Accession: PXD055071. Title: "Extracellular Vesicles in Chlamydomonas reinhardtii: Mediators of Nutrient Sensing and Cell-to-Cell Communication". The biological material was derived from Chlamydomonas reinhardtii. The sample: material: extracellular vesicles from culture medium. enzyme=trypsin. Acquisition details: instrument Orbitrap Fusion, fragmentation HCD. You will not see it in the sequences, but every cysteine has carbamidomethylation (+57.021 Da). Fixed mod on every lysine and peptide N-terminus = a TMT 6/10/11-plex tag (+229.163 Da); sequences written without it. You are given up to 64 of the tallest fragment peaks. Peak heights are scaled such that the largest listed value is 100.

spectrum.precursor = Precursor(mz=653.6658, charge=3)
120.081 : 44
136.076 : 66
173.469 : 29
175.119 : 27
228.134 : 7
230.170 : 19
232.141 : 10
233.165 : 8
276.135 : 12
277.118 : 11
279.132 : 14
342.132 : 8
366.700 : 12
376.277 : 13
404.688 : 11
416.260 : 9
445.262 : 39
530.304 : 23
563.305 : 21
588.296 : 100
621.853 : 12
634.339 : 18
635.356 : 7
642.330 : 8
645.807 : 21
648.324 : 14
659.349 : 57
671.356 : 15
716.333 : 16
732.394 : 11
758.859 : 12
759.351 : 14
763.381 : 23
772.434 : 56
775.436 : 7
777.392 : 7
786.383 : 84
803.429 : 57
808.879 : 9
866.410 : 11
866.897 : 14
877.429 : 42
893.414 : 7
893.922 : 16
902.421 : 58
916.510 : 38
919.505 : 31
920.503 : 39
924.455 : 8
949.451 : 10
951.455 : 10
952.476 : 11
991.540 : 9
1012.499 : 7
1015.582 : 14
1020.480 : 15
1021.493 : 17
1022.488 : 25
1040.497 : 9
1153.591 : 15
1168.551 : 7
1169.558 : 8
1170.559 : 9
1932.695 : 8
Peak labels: 175.12 (y_1); 659.35 (y_5); 772.43 (y_6); 919.51 (y_7); 563.31 (b_3); 634.34 (b_4); 763.38 (b_5); 877.43 (b_6); 1040.50 (b_7); 642.33 (y_5-NH3); 1022.49 (b_7-H2O); 1169.56 (b_8-H2O); 1012.50 (a_7); 120.08 (imm F); 136.08 (imm Y); 230.17 (intact tag); 1170.56 (b_8-H2O 13C)
Proposed peptide: AFDAENYFIQENLR [98%]
Mods: only the fixed ones; Calculated monoisotopic mass: 1957.9737 Da; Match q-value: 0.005; Order not fixed by the main ion series: A1-D3, Q10-L13